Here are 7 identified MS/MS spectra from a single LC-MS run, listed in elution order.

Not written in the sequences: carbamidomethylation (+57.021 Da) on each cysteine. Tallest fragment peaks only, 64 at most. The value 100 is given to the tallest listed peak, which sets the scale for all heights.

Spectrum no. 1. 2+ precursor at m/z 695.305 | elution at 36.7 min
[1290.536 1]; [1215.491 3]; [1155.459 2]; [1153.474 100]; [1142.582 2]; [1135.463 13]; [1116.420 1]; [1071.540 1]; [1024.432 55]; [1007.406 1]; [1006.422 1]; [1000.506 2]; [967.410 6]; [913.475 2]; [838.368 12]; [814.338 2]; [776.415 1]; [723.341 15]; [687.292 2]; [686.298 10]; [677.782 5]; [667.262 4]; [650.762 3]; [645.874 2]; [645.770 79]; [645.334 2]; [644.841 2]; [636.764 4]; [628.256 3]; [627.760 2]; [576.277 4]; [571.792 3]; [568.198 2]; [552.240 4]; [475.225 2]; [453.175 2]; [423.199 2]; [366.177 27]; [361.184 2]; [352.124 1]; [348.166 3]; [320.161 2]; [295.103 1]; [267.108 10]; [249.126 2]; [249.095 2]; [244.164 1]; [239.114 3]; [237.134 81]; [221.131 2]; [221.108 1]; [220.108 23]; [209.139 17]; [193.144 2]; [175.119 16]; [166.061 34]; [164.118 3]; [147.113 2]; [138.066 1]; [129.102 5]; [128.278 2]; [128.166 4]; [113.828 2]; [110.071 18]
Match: VHEGEDFTNADR (prob. 0.99)
PTMs: none
Monoisotopic mass: 1388.5957 Da
Share of listed intensity explained: 80%
Cleavages seen: 10 of 11
Measured neutral mass: 1388.595 Da
Annotated peaks: 110.07 [immonium H], 175.12 [y1], 209.14 [a2], 237.13 [b2], 239.11 [internal-HE-CO], 267.11 [internal-HE], 348.17 [b3-H2O], 361.18 [y3], 366.18 [b3], 423.20 [b4], 453.18 [internal-HEGE], 475.23 [y4], 552.24 [b5], 576.28 [y5], 636.76 [y11-H2O^2], 645.77 [y11^2], 667.26 [b6], 686.30 [precursor-H2O^2], 723.34 [y6], 814.34 [b7], 838.37 [y7], 967.41 [y8], 1006.42 [y9-H2O], 1007.41 [y9-NH3], 1024.43 [y9], 1135.46 [y10-H2O], 1153.47 [y10], 1215.49 [b11], 1290.54 [y11]
Likely co-fragmented peptide: TFAASHTVAETQK (2+), giving 147.11 [y1], 320.16 [b3], 776.42 [y7], 913.48 [y8], 1000.51 [y9], 1071.54 [y10], 1142.58 [y11]

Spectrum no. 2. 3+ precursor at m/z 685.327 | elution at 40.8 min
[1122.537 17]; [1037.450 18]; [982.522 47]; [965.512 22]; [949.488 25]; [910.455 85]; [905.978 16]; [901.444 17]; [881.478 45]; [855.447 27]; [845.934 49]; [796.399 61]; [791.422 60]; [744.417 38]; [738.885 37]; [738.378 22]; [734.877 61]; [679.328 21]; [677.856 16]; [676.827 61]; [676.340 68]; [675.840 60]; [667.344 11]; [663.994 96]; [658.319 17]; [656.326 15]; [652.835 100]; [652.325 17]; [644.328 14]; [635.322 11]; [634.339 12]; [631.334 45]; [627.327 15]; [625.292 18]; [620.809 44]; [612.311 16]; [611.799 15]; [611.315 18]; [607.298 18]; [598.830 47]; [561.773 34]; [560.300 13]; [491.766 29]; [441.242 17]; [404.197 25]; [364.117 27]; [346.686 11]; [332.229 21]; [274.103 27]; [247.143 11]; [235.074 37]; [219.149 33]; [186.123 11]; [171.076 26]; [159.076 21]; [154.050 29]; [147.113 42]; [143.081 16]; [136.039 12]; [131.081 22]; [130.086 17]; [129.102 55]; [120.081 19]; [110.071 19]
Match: SM[Oxidation]EVDGKEIEIDRSNSTK (prob. 0.90)
PTMs: oxidation on M2
Monoisotopic mass: 2052.9634 Da
Share of listed intensity explained: 31%
Cleavages seen: 7 of 17
Measured neutral mass: 2052.959 Da
Annotated peaks: 129.10 [y1-H2O], 130.09 [y1-NH3], 147.11 [y1], 171.08 [b2-CH4SO], 235.07 [b2], 346.69 [y6^2], 364.12 [b3], 404.20 [y7^2], 663.99 [precursor-CH4SO^3], 679.33 [precursor-H2O^3], 738.89 [y13^2], 796.40 [y14^2], 845.93 [y15^2], 901.44 [y16-H2O^2], 910.46 [y16^2]

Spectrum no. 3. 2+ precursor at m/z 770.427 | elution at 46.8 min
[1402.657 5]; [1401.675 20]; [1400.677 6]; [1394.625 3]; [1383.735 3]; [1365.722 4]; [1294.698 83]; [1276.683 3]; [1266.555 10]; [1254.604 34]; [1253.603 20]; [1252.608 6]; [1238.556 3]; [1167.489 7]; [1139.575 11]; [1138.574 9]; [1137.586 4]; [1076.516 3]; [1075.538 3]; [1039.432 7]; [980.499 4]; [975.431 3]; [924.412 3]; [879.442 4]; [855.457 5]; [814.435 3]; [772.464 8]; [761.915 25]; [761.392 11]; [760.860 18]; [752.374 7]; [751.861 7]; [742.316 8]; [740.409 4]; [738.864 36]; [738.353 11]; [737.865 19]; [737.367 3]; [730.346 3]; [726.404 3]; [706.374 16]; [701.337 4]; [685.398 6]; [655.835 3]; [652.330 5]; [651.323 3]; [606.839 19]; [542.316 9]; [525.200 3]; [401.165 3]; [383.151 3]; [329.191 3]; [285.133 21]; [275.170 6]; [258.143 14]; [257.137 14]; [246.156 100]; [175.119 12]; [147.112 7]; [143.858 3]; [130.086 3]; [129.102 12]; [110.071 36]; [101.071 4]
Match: VLDELREPVKDAR (prob. 0.99)
PTMs: none
Monoisotopic mass: 1538.8417 Da
Share of listed intensity explained: 37%
Cleavages seen: 6 of 12
Measured neutral mass: 1538.839 Da
Annotated peaks: 175.12 [y1], 246.16 [y2], 542.32 [y9^2], 606.84 [y10^2], 655.84 [y11-NH3^2], 685.40 [y6], 761.92 [precursor-NH3^2], 814.44 [y7], 855.46 [b7], 1276.68 [b11-H2O], 1294.70 [b11], 1365.72 [b12]

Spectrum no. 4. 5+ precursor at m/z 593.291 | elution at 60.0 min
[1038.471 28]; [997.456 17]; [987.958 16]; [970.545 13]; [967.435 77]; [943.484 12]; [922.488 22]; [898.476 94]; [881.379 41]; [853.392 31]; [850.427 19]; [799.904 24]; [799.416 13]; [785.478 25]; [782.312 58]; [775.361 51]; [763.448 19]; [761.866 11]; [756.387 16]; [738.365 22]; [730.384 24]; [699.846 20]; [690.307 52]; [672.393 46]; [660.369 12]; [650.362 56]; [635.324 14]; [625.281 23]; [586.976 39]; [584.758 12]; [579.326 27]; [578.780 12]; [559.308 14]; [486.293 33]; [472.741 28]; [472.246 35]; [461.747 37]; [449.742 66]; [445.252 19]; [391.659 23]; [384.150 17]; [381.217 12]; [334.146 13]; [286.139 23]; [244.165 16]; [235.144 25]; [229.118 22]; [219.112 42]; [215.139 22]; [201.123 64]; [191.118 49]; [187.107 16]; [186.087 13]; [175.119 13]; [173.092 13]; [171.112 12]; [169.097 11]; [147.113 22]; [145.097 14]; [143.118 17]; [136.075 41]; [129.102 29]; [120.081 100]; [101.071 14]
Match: VSSALTSGLTADCTSLEIGEHEDKKEGK (prob. 0.90)
PTMs: only the fixed ones
Monoisotopic mass: 2961.4237 Da
Share of listed intensity explained: 12%
Cleavages seen: 10 of 27
Measured neutral mass: 2961.419 Da
Annotated peaks: 129.10 [y1-H2O], 147.11 [y1], 169.10 [b2-H2O], 187.11 [b2], 559.31 [b6], 578.78 [y10^2], 635.32 [y11^2], 699.85 [y12^2], 756.39 [y13^2], 799.90 [y14^2], 850.43 [y15^2], 987.96 [y17^2]
Likely co-fragmented peptide: FANDLEDYAK (2+), giving 219.11 [b2], 625.28 [y5], 690.31 [b6], 738.37 [y6], 853.39 [y7], 967.44 [y8], 1038.47 [y9]

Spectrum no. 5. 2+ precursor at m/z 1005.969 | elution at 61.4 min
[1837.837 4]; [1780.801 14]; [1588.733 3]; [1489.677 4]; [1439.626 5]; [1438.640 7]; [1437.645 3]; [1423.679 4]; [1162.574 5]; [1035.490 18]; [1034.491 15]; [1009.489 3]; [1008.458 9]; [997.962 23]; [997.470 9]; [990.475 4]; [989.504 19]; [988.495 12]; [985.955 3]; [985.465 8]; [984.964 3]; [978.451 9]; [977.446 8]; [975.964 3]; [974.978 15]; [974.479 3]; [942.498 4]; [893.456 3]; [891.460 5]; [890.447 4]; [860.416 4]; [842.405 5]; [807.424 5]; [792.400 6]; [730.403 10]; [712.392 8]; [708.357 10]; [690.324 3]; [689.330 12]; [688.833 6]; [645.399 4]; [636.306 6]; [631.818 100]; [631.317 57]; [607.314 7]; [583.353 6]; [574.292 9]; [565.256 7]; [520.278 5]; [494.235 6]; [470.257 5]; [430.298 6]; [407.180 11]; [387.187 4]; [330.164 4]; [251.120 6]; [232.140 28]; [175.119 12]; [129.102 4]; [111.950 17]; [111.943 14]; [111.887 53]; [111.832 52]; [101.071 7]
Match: MFQVEDARPYAENVEGR (prob. 0.90)
PTMs: none
Monoisotopic mass: 2009.9265 Da
Share of listed intensity explained: 27%
Cleavages seen: 7 of 16
Measured neutral mass: 2009.923 Da
Annotated peaks: 101.07 [immonium Q], 175.12 [y1], 232.14 [y2], 251.12 [a2], 407.18 [b3], 574.29 [y5], 631.32 [y11^2], 688.83 [y12^2], 977.45 [b8], 978.45 [b8+i], 997.47 [precursor-NH3^2], 1034.49 [y9], 1035.49 [y9+i], 1437.65 [b12]

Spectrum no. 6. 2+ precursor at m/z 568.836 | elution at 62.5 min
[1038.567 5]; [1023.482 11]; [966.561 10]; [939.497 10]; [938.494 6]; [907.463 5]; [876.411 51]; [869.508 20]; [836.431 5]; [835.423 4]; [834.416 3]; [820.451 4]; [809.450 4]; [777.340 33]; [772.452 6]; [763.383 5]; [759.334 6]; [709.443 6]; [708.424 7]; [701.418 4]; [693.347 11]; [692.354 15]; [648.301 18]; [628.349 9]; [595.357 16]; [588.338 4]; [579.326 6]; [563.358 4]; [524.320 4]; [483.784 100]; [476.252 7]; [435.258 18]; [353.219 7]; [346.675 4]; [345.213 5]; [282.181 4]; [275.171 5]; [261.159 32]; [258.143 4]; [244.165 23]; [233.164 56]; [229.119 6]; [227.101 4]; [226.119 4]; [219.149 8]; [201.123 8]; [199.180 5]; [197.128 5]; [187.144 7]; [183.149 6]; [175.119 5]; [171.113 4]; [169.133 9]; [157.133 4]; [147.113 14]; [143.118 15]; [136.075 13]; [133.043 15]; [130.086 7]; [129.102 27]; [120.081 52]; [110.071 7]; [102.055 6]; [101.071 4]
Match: GIPPAIAIEQK (prob. 0.99)
PTMs: none
Monoisotopic mass: 1135.6601 Da
Share of listed intensity explained: 33%
Cleavages seen: 7 of 10
Measured neutral mass: 1135.657 Da
Annotated peaks: 101.07 [immonium Q], 102.06 [immonium E], 129.10 [y1-H2O], 130.09 [y1-NH3], 143.12 [a2], 147.11 [y1], 171.11 [b2], 258.14 [y2-NH3], 275.17 [y2], 282.18 [internal-PAI], 353.22 [internal-PAIA], 435.26 [y8^2], 483.78 [y9^2], 563.36 [internal-PPAIAI], 588.34 [y5], 701.42 [y6], 772.45 [y7], 869.51 [y8], 966.56 [y9]
Likely co-fragmented peptide: LFVEGDMTPK (2+), giving 244.17 [y2], 261.16 [b2], 345.21 [y3], 476.25 [y4], 648.30 [y6], 777.34 [y7], 876.41 [y8], 1023.48 [y9]

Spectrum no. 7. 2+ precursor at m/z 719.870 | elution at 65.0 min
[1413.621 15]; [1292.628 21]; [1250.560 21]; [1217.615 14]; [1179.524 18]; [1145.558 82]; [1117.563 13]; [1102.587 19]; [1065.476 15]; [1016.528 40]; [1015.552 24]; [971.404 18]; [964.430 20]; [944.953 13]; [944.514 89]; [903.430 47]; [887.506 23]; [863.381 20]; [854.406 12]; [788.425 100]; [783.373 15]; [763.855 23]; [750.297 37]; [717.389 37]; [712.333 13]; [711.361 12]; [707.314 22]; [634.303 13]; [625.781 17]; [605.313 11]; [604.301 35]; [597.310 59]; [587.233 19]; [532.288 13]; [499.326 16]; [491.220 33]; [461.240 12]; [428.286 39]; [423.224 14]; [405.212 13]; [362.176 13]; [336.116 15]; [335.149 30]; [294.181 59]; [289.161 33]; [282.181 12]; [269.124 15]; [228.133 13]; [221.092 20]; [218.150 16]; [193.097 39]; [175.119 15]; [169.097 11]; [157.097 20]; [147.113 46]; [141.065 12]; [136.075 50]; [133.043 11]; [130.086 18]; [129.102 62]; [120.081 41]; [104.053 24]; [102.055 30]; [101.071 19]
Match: FRLDNQEIEFK (prob. 0.99)
PTMs: none
Monoisotopic mass: 1437.7252 Da
Share of listed intensity explained: 29%
Cleavages seen: 5 of 10
Measured neutral mass: 1437.725 Da
Annotated peaks: 101.07 [immonium Q], 102.06 [immonium E], 120.08 [immonium F], 129.10 [y1-H2O], 130.09 [y1-NH3], 147.11 [y1], 294.18 [y2], 405.21 [y3-H2O], 423.22 [y3], 532.29 [b4], 711.36 [precursor-NH3^2], 903.43 [b7], 1117.56 [a9], 1145.56 [b9], 1292.63 [b10]
Likely co-fragmented peptide: VGSDCILYANTTIYHDCR (3+), giving 157.10 [b2], 175.12 [y1], 335.15 [y2], 587.23 [y4], 750.30 [y5], 863.38 [y6], 964.43 [y7], 1065.48 [y8], 1179.52 [y9], 1250.56 [y10], 1413.62 [y11]

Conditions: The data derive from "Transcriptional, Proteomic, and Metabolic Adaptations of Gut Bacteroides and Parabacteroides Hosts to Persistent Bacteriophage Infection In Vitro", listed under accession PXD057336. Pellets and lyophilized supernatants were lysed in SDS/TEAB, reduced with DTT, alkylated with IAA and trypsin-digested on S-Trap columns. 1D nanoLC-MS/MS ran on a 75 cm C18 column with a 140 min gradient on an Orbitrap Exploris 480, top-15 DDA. The digest was prepared with trypsin. Spectra were acquired by HCD fragmentation; the instrument was Orbitrap Exploris 480.